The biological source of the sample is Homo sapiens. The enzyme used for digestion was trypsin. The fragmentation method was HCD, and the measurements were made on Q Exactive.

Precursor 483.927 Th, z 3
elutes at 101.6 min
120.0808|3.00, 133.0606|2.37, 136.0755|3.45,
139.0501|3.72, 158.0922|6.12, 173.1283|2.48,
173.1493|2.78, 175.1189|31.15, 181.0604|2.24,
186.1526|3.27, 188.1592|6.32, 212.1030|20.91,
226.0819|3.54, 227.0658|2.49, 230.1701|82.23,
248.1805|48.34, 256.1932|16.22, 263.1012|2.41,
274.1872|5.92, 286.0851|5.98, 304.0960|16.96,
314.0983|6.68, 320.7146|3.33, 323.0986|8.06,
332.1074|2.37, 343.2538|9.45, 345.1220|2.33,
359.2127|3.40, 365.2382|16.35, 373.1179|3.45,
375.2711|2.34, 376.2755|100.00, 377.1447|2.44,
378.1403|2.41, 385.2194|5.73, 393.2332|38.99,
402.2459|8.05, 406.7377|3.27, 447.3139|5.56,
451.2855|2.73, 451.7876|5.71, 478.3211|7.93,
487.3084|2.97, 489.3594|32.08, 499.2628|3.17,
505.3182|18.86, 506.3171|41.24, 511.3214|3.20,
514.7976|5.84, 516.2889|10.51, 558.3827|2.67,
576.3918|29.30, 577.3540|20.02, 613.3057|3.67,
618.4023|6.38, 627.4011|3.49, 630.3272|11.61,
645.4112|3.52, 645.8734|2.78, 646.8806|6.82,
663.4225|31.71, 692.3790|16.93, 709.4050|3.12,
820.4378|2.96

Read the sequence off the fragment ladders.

The precursor has m/z 483.927 and charge 3+, which gives a neutral mass of 1448.759 Da.

y series, read from the C-terminus, starting from water plus a proton (19.018):
y1 175.1189: +156.1011 = R
y2 274.1872: +99.0683 = V
y3 402.2459: +128.0587 = Q
y4 516.2889: +114.0430 = N
y5 630.3272: +114.0383 = N
Intact peptide (MH+) less the final y ion: 819.44 = a gap, left open

b ladder (N-terminus first), start = proton (1.007):
b1 393.2332: +392.2259 = Y with the terminal +229.16
b2 506.3171: +113.0839 = L/I
b3 577.3540: +71.0369 = A
b4 692.3790: +115.0250 = D
b5 820.4378: +128.0588 = Q

Answer: the peptide is [TMT6plex]-YLADQNNQVR, with calculated mass 1448.757 Da. The ladders do not distinguish L from I.

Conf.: 99%
Fragment ions: 136.08 is immonium Y, 158.09 is y1-NH3, 175.12 is y1, 230.17 is tag ion, 274.19 is y2, 365.24 is a1, 385.22 is y3-NH3, 393.23 is b1, 402.25 is y3, 478.32 is a2, 499.26 is y4-NH3, 506.32 is b2, 516.29 is y4, 577.35 is b3, 613.31 is y5-NH3, 630.33 is y5, 692.38 is b4, 820.44 is b5